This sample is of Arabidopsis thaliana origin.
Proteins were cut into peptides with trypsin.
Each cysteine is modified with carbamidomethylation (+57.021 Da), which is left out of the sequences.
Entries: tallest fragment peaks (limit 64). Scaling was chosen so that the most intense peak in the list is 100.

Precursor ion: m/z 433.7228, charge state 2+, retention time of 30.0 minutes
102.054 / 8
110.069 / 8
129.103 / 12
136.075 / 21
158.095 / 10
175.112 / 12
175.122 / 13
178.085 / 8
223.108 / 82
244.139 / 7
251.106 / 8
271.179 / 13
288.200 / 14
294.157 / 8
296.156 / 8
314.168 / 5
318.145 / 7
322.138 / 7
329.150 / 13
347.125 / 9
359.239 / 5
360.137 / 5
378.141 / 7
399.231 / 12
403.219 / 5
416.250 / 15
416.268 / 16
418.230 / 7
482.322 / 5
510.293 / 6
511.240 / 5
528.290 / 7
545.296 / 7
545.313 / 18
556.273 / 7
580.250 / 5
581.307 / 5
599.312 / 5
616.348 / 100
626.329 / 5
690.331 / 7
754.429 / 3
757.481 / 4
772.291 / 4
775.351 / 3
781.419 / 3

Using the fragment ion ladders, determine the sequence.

The neutral mass is 865.431 Da for the 2+ precursor at m/z 433.7228.

For the y series, read from the C-terminus and start from water plus a proton (19.018):
y1 175.122: +156.104 = R
y2 288.200: +113.078 = L/I
y3 416.268: +128.068 = Q
y4 545.296: +129.028 = E
y5 616.348: +71.052 = A
End of the y ladder to MH+: 250.09 = a gap that fits S + Y (order open)

b series, N-terminal end first, starting from the mass of a proton (1.007):
b2 251.106: +250.099 = a gap that fits S + Y (order open)
b3 322.138: +71.032 = A

Partial sequence: {250.099}AEQLR. I and L are not distinguished.

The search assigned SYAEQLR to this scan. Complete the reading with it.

SY weighs 250.095, for the gap of 250.099.
Whole peptide: calculated 865.429 Da, measured 865.431.

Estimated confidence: very strong, 99%
Annotation: {"136.08": "immonium Y", "158.10": "y1-NH3", "175.12": "y1", "223.11": "a2", "251.11": "b2", "271.18": "y2-NH3", "288.20": "y2", "322.14": "b3", "329.15": "internal-AEQ", "399.23": "y3-NH3", "416.27": "y3", "528.29": "y4-NH3", "545.30": "y4", "599.31": "y5-NH3", "616.35": "y5"}